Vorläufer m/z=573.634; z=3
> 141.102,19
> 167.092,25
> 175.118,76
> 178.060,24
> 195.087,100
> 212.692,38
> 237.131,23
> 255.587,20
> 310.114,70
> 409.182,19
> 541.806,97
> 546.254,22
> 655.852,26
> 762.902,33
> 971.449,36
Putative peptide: GHDVHVVAPNQAYRR (prob. 90%)
Elemental formula: C74H115N27O21; Theoretical neutral mass: 1717.8761 Da; Bond coverage: 4 of 14; Observed mass: 1717.880 Da; Order not fixed by the main ion series: G1-H2, H5-R14
Fragment assignments: 167.092 [a2+] | 175.118 [y1+] | 195.087 [b2+] | 310.114 [b3+] | 409.182 [b4+] | 655.852 [y11++] | 762.902 [y13++]

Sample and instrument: Source organism: Microbacterium sp. Sample conditions: strain: Viu2A. The digestion used trypsin. The data come from Q Exactive HF.